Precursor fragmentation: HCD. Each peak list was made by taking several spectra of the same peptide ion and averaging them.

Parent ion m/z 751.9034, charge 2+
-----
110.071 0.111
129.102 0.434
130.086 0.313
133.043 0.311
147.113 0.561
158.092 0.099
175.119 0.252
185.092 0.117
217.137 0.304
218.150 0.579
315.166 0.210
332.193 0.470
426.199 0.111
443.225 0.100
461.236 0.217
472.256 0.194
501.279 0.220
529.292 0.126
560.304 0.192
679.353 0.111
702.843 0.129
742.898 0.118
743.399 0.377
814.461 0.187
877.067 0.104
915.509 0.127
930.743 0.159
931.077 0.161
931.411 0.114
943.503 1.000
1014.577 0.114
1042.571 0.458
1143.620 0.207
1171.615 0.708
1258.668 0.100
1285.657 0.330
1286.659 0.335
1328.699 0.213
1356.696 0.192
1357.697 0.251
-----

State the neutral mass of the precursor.
M = (m/z − 1.00728) × 2 = 1501.792 Da.

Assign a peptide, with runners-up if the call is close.
1. MIQRLTAEVENAK: confident, 99%

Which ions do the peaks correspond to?
129.102 (y_1-H2O), 130.086 (y_1-NH3), 147.113 (y_1), 217.137 (a_2), 218.150 (y_2), 315.166 (y_3-NH3), 332.193 (y_3), 443.225 (y_4-H2O), 461.236 (y_4), 472.256 (b_8²⁺), 529.292 (b_4), 560.304 (y_5), 742.898 (prec-H2O²⁺), 814.461 (b_7), 915.509 (a_8), 943.503 (b_8), 1014.577 (a_9), 1042.571 (b_9), 1143.620 (a_10), 1171.615 (b_10), 1258.668 (y_11), 1285.657 (b_11), 1286.659 (b_11 13C), 1328.699 (a_12), 1356.696 (b_12), 1357.697 (b_12 13C)

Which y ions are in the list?
y1, y2, y3, y4, y5 and y11.

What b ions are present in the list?
b4, b7, b8, b9, b10, b11 and b12.

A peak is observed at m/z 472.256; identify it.
m/z 472.256 = b_8²⁺; the first 8 residues (MIQRLTAE), charge 2+.

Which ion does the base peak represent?
m/z 943.503 is identified as b_8, representing the first 8 residues (MIQRLTAE), charge 1+.